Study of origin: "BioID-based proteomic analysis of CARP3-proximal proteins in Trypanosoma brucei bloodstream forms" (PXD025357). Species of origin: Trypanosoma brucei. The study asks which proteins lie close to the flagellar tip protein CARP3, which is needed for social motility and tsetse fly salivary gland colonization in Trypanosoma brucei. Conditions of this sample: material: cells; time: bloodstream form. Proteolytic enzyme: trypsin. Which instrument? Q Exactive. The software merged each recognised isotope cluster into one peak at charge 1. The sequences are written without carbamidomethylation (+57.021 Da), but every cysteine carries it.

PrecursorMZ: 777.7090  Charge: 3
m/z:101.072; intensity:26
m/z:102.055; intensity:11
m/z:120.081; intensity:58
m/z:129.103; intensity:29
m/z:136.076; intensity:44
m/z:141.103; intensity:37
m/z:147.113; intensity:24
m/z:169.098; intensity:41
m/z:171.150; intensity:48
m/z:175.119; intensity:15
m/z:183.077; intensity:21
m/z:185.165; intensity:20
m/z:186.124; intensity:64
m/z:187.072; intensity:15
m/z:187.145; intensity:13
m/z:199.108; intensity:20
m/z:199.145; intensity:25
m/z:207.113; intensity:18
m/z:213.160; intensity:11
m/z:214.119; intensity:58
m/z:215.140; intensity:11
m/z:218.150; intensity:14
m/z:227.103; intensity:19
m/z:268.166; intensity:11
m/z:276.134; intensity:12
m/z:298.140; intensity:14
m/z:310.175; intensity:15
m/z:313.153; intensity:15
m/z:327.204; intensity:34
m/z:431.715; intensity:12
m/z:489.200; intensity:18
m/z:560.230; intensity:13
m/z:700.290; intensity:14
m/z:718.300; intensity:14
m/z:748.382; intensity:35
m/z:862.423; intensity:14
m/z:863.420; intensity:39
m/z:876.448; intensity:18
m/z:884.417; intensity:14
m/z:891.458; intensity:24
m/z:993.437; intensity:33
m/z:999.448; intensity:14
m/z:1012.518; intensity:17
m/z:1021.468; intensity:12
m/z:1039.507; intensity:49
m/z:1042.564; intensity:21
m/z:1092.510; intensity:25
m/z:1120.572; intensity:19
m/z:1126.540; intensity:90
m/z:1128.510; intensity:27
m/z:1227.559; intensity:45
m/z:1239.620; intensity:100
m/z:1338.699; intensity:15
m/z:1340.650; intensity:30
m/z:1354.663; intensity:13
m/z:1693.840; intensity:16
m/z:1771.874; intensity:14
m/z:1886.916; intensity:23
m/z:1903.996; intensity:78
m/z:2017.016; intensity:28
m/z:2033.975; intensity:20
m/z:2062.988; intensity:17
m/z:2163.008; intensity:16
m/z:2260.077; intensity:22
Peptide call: APEFDASFQVLSYQTDEQKK
Reliability: very strong
Modifications: none | Molecular formula: C104H155N25O36 | Bonds covered: 13 of 19 | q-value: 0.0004 | Measured neutral mass: 2330.105 Da | Order not shown by the fragments: A6-S7, F8-Q9, T15-K19
Ions assigned: Imm-Q at 101.072, Imm-E at 102.055, Imm-F at 120.081, y1-H2O at 129.103, Imm-Y at 136.076, a2 at 141.103, y1 at 147.113, b2 at 169.098, internal-VL-CO at 185.165, internal-DA at 187.072, internal-PE-CO at 199.108, internal-VL at 213.160, internal-PE at 227.103, internal-FQ at 276.134, b3 at 298.140, internal-PEFD at 489.200, b5 at 560.230, b7-H2O at 700.290, b7 at 718.300, y6 at 748.382, y7 at 876.448, b9 at 993.437, y8 at 1039.507, b10 at 1092.510, y9 at 1126.540, y10 at 1239.620, y11 at 1338.699, y15 at 1771.874, y16 at 1886.916, y17 at 2033.975, y18 at 2163.008, y19 at 2260.077